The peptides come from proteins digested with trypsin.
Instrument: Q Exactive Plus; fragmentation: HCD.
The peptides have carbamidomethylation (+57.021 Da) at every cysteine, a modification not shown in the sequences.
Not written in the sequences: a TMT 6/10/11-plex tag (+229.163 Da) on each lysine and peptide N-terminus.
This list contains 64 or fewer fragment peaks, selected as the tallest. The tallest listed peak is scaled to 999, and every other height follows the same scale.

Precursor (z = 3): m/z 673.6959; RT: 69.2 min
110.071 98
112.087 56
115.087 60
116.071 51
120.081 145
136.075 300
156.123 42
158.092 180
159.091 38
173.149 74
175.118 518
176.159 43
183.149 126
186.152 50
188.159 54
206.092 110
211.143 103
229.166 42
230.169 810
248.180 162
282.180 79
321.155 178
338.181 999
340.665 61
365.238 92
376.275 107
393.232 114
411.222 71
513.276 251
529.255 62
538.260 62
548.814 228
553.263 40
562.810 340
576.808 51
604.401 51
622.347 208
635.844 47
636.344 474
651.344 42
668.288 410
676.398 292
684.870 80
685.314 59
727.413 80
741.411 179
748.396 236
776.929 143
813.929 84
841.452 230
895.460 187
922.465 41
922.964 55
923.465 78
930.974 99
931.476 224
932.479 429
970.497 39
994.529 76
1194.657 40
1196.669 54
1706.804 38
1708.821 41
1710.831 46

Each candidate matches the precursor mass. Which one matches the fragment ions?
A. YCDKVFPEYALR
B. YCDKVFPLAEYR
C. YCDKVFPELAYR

Option: B; peptide: YCDKVFPLAEYR. Matched b and y ions per candidate: 14 for A, 19 for B and 16 for C.

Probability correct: 99%
Peak labels: 175.118 y1 | 338.181 y2 | 538.260 y4 | 651.344 y5 | 748.396 y6 | 895.460 y7 | 994.529 y8 | 676.398 y9^2+ | 813.929 y11^2+ | 393.232 b1 | 553.263 b2 | 668.288 b3 | 513.276 b4^2+ | 562.810 b5^2+ | 636.344 b6^2+ | 684.870 b7^2+ | 741.411 b8^2+ | 776.929 b9^2+ | 841.452 b10^2+ | 158.092 y1-NH3 | 321.155 y2-NH3 | 365.238 a1 | 183.149 internal-PL-CO | 211.143 internal-PL | 282.180 internal-PLA | 411.222 internal-PLAE | 604.401 internal-KVF | 112.087 imm(R-NH3) | 120.081 imm(F) | 136.075 imm(Y) | 230.169 cleaved tag